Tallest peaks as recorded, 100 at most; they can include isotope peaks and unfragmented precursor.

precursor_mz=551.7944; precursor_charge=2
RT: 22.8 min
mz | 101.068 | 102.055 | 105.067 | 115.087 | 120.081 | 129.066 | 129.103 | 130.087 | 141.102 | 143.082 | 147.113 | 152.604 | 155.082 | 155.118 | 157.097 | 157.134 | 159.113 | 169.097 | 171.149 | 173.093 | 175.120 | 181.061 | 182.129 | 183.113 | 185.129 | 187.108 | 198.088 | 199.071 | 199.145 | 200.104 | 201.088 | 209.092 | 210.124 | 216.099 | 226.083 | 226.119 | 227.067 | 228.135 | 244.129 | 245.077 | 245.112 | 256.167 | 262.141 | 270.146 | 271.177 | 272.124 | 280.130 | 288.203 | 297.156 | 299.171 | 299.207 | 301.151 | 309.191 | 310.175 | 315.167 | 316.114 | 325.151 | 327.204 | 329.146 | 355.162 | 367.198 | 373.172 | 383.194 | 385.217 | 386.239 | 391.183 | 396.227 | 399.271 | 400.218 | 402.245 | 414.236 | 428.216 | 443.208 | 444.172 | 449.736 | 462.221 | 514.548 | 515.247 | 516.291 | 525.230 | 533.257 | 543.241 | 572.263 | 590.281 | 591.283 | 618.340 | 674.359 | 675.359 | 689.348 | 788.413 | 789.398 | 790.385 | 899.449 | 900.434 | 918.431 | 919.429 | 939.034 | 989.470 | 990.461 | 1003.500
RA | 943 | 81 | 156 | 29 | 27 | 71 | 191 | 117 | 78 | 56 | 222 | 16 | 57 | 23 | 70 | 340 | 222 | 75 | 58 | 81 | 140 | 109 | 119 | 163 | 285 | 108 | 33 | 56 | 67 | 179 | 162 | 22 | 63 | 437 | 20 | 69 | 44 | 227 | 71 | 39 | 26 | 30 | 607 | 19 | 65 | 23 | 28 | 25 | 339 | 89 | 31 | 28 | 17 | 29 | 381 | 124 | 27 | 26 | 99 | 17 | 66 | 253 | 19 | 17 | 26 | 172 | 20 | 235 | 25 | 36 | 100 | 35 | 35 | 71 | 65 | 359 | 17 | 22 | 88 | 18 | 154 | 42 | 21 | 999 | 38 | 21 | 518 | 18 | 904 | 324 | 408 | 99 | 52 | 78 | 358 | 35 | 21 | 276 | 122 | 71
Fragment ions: y1 +K 147.11; y2 +D 262.14; y3 +E 391.18; y4 +A 462.22; y5 +A 533.26; y6 +G 590.28; y7 +V 689.35; y8 +V 788.41; y10 +SQ 1003.50; b2 +VS 187.11; b3 +Q 315.17; b4 +V 414.24; y1-H2O 129.10; y1-NH3 130.09; y2-H2O 244.13; y2-NH3 245.11; y3-H2O 373.17; y5-H2O 515.25; y6-H2O 572.26; y9-NH3 899.45; y9-H2O^2 449.74; b2-H2O 169.10; b3-H2O 297.16; b4-H2O 396.23; a2 159.11; a4 386.24; internal AA-CO 115.09; internal GA 129.07; internal AA 143.08; internal VG 157.10; internal VV-CO 171.15; internal AE-CO 173.09; internal SQ-H2O 198.09; internal VV 199.15; internal GAA 200.10; internal AE 201.09; internal SQ 216.10; internal ED-H2O 227.07; internal QV 228.14; internal ED 245.08; internal VVG 256.17; internal AAE 272.12; internal VGAA 299.17; internal AED 316.11; internal QVV 327.20; internal GAAE 329.15; Imm-E 102.06; y6 isotope 591.28
Top hit: VSQVVGAAEDK
Certainty: 99%
Mods: none
Molecular formula: C46H79N13O18
Precursor error: +6.9 ppm
Bond coverage: 10 of 10
Observed mass: 1101.574 Da
Order taken from the database: none
Looks chimeric with: IAEDGTNNIR (2+), giving y1 175.12; b2 185.13; y2 288.20; y3 402.25; y4 516.29; y6 674.36; y8 918.43; y9 989.47

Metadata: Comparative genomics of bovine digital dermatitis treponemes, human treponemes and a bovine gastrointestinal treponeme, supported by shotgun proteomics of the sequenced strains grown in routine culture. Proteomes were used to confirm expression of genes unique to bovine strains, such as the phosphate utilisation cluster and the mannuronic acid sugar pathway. Conditions of this sample: material: cell pellet. Digest: trypsin. Instrument of acquisition: Q Exactive.